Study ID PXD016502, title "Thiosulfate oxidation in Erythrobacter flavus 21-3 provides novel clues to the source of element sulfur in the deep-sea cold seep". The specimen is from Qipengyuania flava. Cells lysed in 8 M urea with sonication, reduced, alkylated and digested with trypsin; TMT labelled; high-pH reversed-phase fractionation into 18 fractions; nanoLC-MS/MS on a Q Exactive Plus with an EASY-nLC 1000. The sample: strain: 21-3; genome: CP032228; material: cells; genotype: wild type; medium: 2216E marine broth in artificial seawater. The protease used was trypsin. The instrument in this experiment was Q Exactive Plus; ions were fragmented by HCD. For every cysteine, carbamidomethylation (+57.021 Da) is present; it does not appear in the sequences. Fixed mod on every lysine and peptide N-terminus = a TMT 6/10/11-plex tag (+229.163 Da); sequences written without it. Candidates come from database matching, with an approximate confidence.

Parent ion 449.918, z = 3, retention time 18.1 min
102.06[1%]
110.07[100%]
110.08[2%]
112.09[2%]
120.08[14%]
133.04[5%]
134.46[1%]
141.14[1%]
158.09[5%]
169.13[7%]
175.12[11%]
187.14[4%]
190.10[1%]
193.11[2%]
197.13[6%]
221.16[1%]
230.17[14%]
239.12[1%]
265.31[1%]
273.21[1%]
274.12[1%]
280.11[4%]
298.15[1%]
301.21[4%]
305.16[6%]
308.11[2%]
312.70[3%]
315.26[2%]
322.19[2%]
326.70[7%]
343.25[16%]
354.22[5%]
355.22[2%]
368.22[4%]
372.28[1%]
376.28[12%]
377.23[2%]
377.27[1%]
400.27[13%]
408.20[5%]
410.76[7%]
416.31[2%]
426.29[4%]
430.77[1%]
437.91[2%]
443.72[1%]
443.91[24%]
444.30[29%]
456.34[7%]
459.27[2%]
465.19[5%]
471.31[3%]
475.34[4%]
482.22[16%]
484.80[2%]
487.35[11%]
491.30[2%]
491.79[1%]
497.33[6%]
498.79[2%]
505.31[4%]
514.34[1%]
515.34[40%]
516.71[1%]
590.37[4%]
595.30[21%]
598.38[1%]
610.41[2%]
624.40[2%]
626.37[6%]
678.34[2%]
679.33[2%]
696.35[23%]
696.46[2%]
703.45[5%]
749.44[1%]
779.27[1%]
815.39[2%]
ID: LTAHTLCFR (99%)
Formula: C57[13C]4H99N16[15N]O15S; Explained intensity: 74%; Protein: Serine--tRNA ligase (serS, A0A5P6NCP0)
Labelled peaks: {"y1": 175.12, "y2": 322.19, "y3": 482.22, "y4": 595.30, "y4++": 298.15, "y5": 696.35, "b1": 343.25, "b2": 444.30, "b3": 515.34, "b4++": 326.70, "b5++": 377.23, "y1-NH3": 158.09, "y2-NH3": 305.16, "y3-NH3": 465.19, "y5-H2O": 678.34, "y6-H2O": 815.39, "y6-H2O++": 408.20, "y7-H2O++": 443.72, "b2-H2O": 426.29, "b3-H2O": 497.33, "b5-H2O++": 368.22, "a1": 315.26, "a2": 416.31, "a3": 487.35, "precursor-H2O+++": 443.91, "internal HT": 239.12, "internal LC": 274.12, "internal CF-CO": 280.11, "internal CF": 308.11, "imm. H": 110.07, "imm. R-NH3": 112.09, "imm. F": 120.08, "imm. C(cam)": 133.04, "cleaved tag": 230.17}